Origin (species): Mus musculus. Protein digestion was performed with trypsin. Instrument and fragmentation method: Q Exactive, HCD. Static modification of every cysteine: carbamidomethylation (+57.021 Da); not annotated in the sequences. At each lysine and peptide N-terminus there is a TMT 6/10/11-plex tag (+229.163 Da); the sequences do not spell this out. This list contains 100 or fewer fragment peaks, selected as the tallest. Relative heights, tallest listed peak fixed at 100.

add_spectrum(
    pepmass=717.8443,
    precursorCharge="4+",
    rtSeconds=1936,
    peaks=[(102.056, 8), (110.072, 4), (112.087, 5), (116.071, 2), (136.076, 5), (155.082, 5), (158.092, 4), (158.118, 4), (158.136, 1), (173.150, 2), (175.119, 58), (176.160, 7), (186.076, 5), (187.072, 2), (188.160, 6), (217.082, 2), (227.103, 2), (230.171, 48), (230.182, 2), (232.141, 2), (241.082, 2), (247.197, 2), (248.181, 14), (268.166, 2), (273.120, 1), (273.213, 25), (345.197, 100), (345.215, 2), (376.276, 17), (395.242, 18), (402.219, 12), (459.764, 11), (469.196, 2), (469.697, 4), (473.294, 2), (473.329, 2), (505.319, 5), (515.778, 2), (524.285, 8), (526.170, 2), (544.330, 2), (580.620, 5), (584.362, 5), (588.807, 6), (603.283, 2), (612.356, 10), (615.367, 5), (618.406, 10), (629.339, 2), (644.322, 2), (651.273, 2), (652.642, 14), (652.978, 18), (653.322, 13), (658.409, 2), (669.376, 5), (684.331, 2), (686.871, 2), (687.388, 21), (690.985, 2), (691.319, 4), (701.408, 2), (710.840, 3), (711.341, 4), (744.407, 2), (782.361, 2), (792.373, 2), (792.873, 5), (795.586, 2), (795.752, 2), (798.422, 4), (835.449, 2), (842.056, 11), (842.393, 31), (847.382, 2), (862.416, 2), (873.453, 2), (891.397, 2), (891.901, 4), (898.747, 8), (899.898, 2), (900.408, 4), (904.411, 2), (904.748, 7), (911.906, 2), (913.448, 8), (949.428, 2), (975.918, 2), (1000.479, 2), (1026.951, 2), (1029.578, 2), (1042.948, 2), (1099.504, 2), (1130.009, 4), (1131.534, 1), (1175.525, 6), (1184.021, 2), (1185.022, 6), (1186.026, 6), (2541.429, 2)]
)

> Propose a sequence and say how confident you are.
DGPLGEDSERYDEEEEAAKDR
Certainty: 99%

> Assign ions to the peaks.
102.056 = imm. E, 112.087 = imm. R-NH3, 136.076 = imm. Y, 155.082 = GP internal, 158.092 = y1-NH3, 175.119 = y1, 187.072 = GE internal, 217.082 = SE internal, 230.171 = whole tag, 268.166 = GPL internal, 273.120 = y2-NH3, 345.197 = b1, 395.242 = y5^2+, 402.219 = b2, 459.764 = y6^2+, 473.294 = KD internal, 524.285 = y7^2+, 544.330 = AKD internal, 580.620 = y12^3+, 584.362 = a4, 588.807 = y8^2+, 612.356 = b4, 615.367 = AAKD internal, 644.322 = y9-H2O^2+, 652.642 = y14^3+, 652.978 = y14^3+ iso1, 653.322 = y9^2+, 669.376 = b5, 690.985 = y15^3+, 691.319 = y15^3+ iso1, 701.408 = y4-NH3, 710.840 = y10^2+, 782.361 = b12^2+, 792.373 = y11^2+, 798.422 = b6, 842.056 = y20^3+, 842.393 = y20^3+ iso1, 898.747 = b20^3+, 913.448 = b7, 975.918 = b15^2+, 1000.479 = b8